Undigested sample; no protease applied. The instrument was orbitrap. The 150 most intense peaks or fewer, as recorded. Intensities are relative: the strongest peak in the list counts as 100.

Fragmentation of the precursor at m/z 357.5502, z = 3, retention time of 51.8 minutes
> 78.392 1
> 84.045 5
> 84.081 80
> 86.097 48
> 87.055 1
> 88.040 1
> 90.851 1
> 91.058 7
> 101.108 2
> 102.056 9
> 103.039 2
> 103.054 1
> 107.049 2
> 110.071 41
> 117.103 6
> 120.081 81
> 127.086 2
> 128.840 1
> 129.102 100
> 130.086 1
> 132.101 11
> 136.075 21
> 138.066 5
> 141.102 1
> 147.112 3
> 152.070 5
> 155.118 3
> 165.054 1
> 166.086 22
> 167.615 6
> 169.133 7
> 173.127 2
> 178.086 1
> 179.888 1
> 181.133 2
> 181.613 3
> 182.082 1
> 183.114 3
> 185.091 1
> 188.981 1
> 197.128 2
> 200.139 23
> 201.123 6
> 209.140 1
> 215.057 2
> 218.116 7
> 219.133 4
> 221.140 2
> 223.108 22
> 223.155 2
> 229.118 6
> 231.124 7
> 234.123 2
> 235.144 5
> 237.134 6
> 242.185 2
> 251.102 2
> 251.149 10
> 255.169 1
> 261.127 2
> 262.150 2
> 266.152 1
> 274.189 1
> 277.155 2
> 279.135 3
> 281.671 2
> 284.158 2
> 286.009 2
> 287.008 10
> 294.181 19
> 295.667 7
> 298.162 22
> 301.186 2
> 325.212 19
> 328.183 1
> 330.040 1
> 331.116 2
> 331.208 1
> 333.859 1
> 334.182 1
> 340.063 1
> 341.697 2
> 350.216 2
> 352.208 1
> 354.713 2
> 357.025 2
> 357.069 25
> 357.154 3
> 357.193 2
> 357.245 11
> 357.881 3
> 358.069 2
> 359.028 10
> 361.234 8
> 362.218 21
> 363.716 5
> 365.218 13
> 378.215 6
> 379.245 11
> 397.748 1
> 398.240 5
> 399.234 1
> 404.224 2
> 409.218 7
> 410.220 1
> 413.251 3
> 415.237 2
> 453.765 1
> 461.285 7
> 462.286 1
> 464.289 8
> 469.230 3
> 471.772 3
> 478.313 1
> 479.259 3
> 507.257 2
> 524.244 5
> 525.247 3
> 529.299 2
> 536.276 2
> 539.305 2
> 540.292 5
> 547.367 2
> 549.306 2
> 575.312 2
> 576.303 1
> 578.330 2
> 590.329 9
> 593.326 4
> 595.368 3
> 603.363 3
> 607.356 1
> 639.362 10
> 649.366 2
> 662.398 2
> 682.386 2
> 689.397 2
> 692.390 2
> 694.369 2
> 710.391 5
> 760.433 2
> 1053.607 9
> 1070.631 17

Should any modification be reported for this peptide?
No modifications to list.

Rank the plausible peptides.
  KLHVEVAKF, very high

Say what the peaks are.
* 166.09 = y1+ +F
* 294.18 = y2+ +K
* 365.22 = y3+ +A
* 183.11 = y3++
* 464.29 = y4+ +V
* 593.33 = y5+ +E
* 692.39 = y6+ +V
* 415.24 = y7++ +H
* 471.77 = y8++ +L
* 242.19 = b2+ +KL
* 379.25 = b3+ +H
* 478.31 = b4+ +V
* 607.36 = b5+ +E
* 277.16 = y2-NH3+
* 575.31 = y5-H2O+
* 576.30 = y5-NH3+
* 361.23 = b3-H2O+
* 362.22 = b3-NH3+
* 181.61 = b3-NH3++
* 461.29 = b4-NH3+
* 590.33 = b5-NH3+
* 295.67 = b5-NH3++
* 689.40 = b6-NH3+
* 760.43 = b7-NH3+
* 101.11 = a1+
* 1070.63 = parent+
* 350.22 = int(LHV)
* 479.26 = int(LHVE)
* 84.05 = immonium E-H2O
* 84.08 = immonium K-NH3
* 86.10 = immonium L/I
* 102.06 = immonium E
* 110.07 = immonium H
* 120.08 = immonium F
* 462.29 = b4-NH3+ isotope

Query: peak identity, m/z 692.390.
The ion y6+ gives the peak at m/z 692.390; it corresponds to the last 6 residues (VEVAKF), charge 1+.

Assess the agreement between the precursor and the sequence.
A theoretical m/z of 357.5501 puts the error at +0.3 ppm.

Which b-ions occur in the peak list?
b2, b3, b4 and b5.

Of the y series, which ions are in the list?
y1, y2, y3, y4, y5, y6, y7 and y8.